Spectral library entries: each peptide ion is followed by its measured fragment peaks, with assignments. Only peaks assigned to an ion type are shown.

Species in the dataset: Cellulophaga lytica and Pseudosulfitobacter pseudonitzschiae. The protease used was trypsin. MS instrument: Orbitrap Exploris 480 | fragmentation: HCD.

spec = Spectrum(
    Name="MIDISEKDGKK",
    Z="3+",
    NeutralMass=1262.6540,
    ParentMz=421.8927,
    ms2=[(102.055, 13, "immonium E"), (104.053, 41, "immonium M"), (129.102, 100, "y1-H2O"), (130.086, 47, "y1-NH3"), (147.113, 67, "y1"), (217.137, 35, "a2"), (452.759, 11, "y8 2+"), (501.268, 23, "y9-H2O 2+"), (510.273, 28, "y9 2+"), (566.813, 19, "y10 2+"), (791.425, 25, "y7")]
)
Estimated confidence: 99%

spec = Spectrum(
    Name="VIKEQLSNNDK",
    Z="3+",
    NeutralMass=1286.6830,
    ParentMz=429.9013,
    ms2=[(101.107, 9, "immonium K"), (102.055, 12, "immonium E"), (129.102, 100, "y1-H2O"), (130.086, 12, "y1-NH3"), (147.113, 43, "y1"), (185.164, 39, "a2"), (213.159, 11, "b2"), (262.141, 8, "y2"), (490.228, 18, "y4"), (529.760, 18, "y9-NH3 2+"), (538.274, 60, "y9 2+"), (577.255, 51, "y5"), (586.305, 9, "y10-NH3 2+"), (594.815, 34, "y10 2+"), (595.311, 35, "y10 2+ isotope"), (598.365, 9, "b5"), (690.342, 15, "y6"), (801.377, 9, "y7-NH3"), (818.405, 13, "y7"), (947.443, 46, "y8")]
)
Estimated confidence: 99%

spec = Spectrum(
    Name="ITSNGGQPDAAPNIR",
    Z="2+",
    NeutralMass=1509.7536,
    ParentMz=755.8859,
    ms2=[(175.119, 3, "y1"), (187.144, 5, "a2"), (197.129, 2, "b2-H2O"), (202.082, 2, "internal-SN"), (215.139, 5, "b2"), (243.109, 2, "internal-GGQ"), (284.160, 3, "b3-H2O"), (357.151, 2, "internal-NGGQ"), (398.202, 2, "b4-H2O"), (427.231, 3, "y8 2+"), (456.208, 2, "b5-NH3"), (473.233, 2, "b5"), (499.299, 23, "y4"), (512.242, 1, "b6-H2O"), (513.233, 2, "b6-NH3"), (530.258, 4, "b6"), (570.336, 10, "y5"), (640.305, 4, "b7-H2O"), (658.317, 5, "b7"), (699.341, 2, "y14 2+"), (747.367, 2, "precursor-NH3 2+"), (836.427, 2, "y8-NH3"), (853.454, 100, "y8"), (964.492, 2, "y9-NH3"), (981.511, 6, "y9"), (1038.534, 9, "y10"), (1095.557, 11, "y11"), (1209.599, 4, "y12"), (1279.598, 1, "y13-NH3"), (1296.637, 8, "y13")]
)
Estimated confidence: 99%

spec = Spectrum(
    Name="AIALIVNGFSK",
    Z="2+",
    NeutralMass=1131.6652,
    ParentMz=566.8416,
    ms2=[(120.081, 34, "immonium F"), (129.102, 36, "y1-H2O"), (147.113, 6, "y1"), (157.134, 100, "a2"), (185.128, 72, "b2"), (234.146, 8, "y2"), (256.166, 58, "b3"), (298.212, 11, "internal-IAL"), (341.254, 9, "a4"), (369.249, 20, "b4"), (381.211, 6, "y3"), (438.236, 15, "y4"), (552.278, 31, "y5"), (651.346, 72, "y6"), (764.431, 77, "y7"), (877.514, 39, "y8"), (948.552, 78, "y9")]
)
Estimated confidence: 99%